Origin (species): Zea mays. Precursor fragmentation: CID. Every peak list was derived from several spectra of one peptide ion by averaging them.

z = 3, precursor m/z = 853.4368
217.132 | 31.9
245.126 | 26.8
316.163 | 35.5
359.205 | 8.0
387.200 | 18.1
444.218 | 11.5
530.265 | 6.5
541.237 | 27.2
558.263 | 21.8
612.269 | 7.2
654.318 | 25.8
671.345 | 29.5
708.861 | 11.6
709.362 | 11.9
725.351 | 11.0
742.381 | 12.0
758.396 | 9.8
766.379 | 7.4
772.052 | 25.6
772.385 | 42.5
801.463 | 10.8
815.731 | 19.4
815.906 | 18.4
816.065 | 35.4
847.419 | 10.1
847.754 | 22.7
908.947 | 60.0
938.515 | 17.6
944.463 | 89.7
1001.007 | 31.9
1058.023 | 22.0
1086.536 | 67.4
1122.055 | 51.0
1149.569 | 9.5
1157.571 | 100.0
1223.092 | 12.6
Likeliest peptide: IMAAGNLAWDVFTTEHEVEAILK, high
PTMs: none
Formula: C116H180N28O35S
Explained intensity: 95%
Backbone bonds with an ion: 13 of 22
Order not fixed by the main ion series: F12-E15, E17-K23
Explained peaks:
217.132 | 31.9 = a2
245.126 | 26.8 = b2
316.163 | 35.5 = b3
359.205 | 8.0 = a4
387.200 | 18.1 = b4
444.218 | 11.5 = b5
530.265 | 6.5 = a6
541.237 | 27.2 = b6-NH3
558.263 | 21.8 = b6
612.269 | 7.2 = none
654.318 | 25.8 = b7-NH3
671.345 | 29.5 = b7
708.861 | 11.6 = y12 2+
709.362 | 11.9 = y12 2+ 13C
725.351 | 11.0 = b8-NH3
742.381 | 12.0 = b8
758.396 | 9.8 = y13 2+
766.379 | 7.4 = none
772.052 | 25.6 = y21 3+
772.385 | 42.5 = y21 3+ 13C
801.463 | 10.8 = y7
815.731 | 19.4 = y22 3+
815.906 | 18.4 = y14 2+
816.065 | 35.4 = y22 3+ 13C
847.419 | 10.1 = parent-H2O 3+
847.754 | 22.7 = parent-NH3 3+
908.947 | 60.0 = y15 2+
938.515 | 17.6 = y8
944.463 | 89.7 = y16 2+
1001.007 | 31.9 = y17 2+
1058.023 | 22.0 = none
1086.536 | 67.4 = y19 2+
1122.055 | 51.0 = y20 2+
1149.569 | 9.5 = none
1157.571 | 100.0 = y21 2+
1223.092 | 12.6 = y22 2+